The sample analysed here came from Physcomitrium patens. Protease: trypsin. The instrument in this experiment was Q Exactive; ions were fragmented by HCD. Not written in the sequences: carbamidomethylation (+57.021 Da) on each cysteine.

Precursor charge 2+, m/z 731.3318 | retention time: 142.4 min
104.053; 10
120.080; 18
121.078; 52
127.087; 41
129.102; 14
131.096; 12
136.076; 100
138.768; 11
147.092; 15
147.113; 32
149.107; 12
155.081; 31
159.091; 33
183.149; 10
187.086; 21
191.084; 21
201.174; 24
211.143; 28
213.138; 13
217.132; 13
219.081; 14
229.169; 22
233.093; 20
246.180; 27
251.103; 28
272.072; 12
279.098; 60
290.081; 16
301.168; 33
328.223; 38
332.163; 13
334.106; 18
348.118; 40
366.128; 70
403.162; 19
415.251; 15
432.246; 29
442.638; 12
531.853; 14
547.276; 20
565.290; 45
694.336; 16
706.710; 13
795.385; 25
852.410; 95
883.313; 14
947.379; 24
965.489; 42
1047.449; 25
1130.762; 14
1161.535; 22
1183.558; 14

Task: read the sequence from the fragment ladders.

Precursor m/z 731.3318 at 2+ works out to 1460.649 Da neutral mass.

y series read C-terminus first; origin at water plus a proton (19.018):
y1 147.113: +128.095 = K
y2 246.180: +99.067 = V
y? 432.246: +186.066 = a gap that fits W, or A + D, or E + G (order open)
y? 547.276: +115.030 = D
y? 694.336: +147.060 = F
y? 795.385: +101.049 = T
y? 852.410: +57.025 = G
y? 965.489: +113.079 = L/I
y? 1183.558: +218.069 = a gap that fits A + M(+15.99), or M + S (order open)
Delta (MH+ - last y): 278.10 = a gap that fits D + Y, or F + M (order open)

For the b series, read from the N-terminus and start from a proton (1.007):
b2 279.098: +278.091 = a gap that fits D + Y, or F + M, or M + M(+15.99) (order open)
b3 366.128: +87.030 = S

The complement of y 965.489 lies 131.05 from b 366.128: M

These steps get as far as {278.091}SMLGTFD{186.066}VK, leaving the gaps open. L stands for leucine or isoleucine, which have the same mass.

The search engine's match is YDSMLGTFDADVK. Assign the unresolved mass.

- YD: calculated 278.090, observed 278.091
- AD: calculated 186.064, observed 186.066
Its calculated mass is 1460.649 Da, and the precursor gives 1460.649.

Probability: 99%
Assigned peaks: 104.053 (imm M), 120.080 (imm F), 129.102 (y1-H2O), 136.076 (imm Y), 147.113 (y1), 191.084 (internal SM-CO), 219.081 (internal SM), 246.180 (y2), 251.103 (a2), 279.098 (b2), 332.163 (internal SML), 334.106 (internal DSM), 348.118 (b3-H2O), 366.128 (b3), 432.246 (y4), 547.276 (y5), 694.336 (y6), 795.385 (y7), 852.410 (y8), 965.489 (y9), 1183.558 (y11)